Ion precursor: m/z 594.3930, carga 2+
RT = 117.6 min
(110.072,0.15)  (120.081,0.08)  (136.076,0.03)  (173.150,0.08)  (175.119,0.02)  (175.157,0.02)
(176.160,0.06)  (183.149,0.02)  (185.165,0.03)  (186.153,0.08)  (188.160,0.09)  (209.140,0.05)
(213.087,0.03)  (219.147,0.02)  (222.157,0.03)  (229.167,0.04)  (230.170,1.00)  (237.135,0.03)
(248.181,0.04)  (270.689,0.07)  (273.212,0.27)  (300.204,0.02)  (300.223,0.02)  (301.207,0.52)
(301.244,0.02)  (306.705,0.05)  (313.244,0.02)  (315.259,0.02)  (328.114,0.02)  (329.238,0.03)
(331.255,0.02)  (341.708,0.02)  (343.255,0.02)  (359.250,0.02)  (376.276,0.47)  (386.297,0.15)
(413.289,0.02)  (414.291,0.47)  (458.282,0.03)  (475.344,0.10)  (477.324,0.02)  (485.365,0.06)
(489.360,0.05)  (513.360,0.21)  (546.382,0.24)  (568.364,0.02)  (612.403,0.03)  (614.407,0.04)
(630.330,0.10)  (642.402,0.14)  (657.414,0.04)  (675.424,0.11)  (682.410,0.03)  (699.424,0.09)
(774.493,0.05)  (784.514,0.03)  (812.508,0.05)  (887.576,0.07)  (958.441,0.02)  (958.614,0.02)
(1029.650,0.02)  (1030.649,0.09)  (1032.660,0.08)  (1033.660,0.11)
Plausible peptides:
1) [TMT6plex]-ALVEGLK[TMT6plex] (99%)
Mods: a TMT 6/10/11-plex tag on the N-terminus and a TMT 6/10/11-plex tag on K7
Chemical formula: C49[13C]8H100N10[15N]2O14
Mass error: +2.0 ppm
Cleavages seen: 6 of 6
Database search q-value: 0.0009
Neutral mass: 1186.771 Da
Stretches of unproven order: none
Peaks accounted for: 376.276 [y(1)], 489.360 [y(2)], 546.382 [y(3)], 675.424 [y(4)], 774.493 [y(5)], 887.576 [y(6)], 301.207 [b(1)], 414.291 [b(2)], 513.360 [b(3)], 642.402 [b(4)], 699.424 [b(5)], 812.508 [b(6)], 359.250 [y(1)-NH3], 657.414 [y(4)-H2O], 273.212 [a(1)], 386.297 [a(2)], 485.365 [a(3)], 614.407 [a(4)], 784.514 [a(6)], 230.170 [cleaved tag]

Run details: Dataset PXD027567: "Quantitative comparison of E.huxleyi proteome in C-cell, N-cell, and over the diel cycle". This one is from Emiliania huxleyi. Enzymatic digestion was performed using trypsin. Acquisition details: instrument Q Exactive HF, fragmentation HCD.